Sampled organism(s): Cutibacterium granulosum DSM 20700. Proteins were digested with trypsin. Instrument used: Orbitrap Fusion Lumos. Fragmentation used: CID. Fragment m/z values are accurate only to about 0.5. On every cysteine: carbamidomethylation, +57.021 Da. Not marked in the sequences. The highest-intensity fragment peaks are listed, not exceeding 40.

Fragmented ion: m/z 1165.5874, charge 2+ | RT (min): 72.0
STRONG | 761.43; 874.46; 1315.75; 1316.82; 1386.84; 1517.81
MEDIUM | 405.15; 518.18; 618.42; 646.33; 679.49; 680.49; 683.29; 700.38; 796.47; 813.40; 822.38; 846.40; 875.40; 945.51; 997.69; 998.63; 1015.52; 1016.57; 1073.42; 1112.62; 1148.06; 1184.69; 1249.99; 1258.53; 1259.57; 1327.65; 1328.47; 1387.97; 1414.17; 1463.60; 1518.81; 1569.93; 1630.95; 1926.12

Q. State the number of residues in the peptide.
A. It contains 21 residues.

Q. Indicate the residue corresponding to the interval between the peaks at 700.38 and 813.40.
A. The residue matching the gap of 113.02 is leucine or isoleucine (L/I), residue mass 113.08.

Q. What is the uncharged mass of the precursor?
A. In daltons, 2329.160, from (m/z − 1.00728) × 2.

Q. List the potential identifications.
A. IQWSNALMAGGQQALDQLETR (0.99)

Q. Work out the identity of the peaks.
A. y3 = 405.15; y4 = 518.18; y5 = 646.33; b6-NH3 = 683.29; b6 = 700.38; y6 = 761.43; b7-NH3 = 796.47; b7 = 813.40; y7 = 874.46; y7 isotope = 875.40; y8 = 945.51; b9-H2O = 997.69; b9 = 1015.52; b9 isotope = 1016.57; y9 = 1073.42; b11-NH3 = 1112.62; y10-NH3 = 1184.69; y11 = 1258.53; y12 = 1315.75; y12 isotope = 1316.82; y13 = 1386.84; y13 isotope = 1387.97; y14 = 1517.81; y14 isotope = 1518.81; b15 = 1569.93; y15 = 1630.95; b18 = 1926.12

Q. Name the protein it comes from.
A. Peptidase M23 family protein (H641_02357, U1GI58), residues 192 to 212; it is shared, with other genes numbering 1.

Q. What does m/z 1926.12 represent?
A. That peak, m/z 1926.12, is b18: the first 18 residues (IQWSNALMAGGQQALDQL), charge 1+.

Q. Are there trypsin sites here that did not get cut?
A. It has none.